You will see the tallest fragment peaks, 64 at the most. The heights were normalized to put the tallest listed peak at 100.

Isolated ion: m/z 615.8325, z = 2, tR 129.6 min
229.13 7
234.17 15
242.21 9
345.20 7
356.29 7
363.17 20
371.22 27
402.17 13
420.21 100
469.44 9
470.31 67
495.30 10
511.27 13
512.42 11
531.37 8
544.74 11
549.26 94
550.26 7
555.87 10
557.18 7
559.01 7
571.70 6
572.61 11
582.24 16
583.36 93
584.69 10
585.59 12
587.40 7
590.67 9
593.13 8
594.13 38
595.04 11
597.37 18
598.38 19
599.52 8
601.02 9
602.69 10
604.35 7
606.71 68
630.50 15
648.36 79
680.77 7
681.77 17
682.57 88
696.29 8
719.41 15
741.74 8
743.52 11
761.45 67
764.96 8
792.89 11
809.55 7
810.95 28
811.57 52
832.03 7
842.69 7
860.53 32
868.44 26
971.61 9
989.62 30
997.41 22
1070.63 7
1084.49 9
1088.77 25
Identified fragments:
y2 +SK	234.17
y3 +E	363.17
y4 +G	420.21
y5 +E	549.26
y6 +V	648.36
y7 +L	761.45
y8 +V	860.53
y9 +E	989.62
y9(2+)	495.30
y10(2+) +V	544.74
b2 +(+43.01)-VV	242.21
b3 +E	371.22
b4 +V	470.31
b5 +L	583.36
b6 +V	682.57
b7 +E	811.57
b8 +G	868.44
b9 +E	997.41
b10 +S	1084.49
y3-H2O	345.20
y10-H2O	1070.63
precursor-H2O(2+)	606.71
y5 isotope	550.26
Peptide candidates: {"(+43.01)-VVEVLVEGESK": 0.90}
PTMs: carbamylation on the N-terminus | Precursor mass error: +0.1 ppm | Explained intensity: 66% | Bonds covered: 10 of 10 | Protein: tRNA-2-methylthio-N(6)-dimethylallyladenosine synthase (miaB, O31778) | Protein positions: 446-456 | Order not fixed by the main ion series: none

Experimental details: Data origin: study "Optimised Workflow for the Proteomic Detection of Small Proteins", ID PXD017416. Source organism: Bacillus subtilis subsp. subtilis str. 168. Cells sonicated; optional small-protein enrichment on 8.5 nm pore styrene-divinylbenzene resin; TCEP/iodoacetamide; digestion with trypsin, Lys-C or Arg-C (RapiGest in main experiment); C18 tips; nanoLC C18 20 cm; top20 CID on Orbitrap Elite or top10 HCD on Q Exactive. Sample details: strain: 168 trp+; material: cells; extract: Lys-C digest; method: LTQ Orbitrap Elite, CID. The protease used was trypsin. For these spectra the fragmentation method was CID. Fragments were measured at unit resolution, so match them within 0.5 m/z.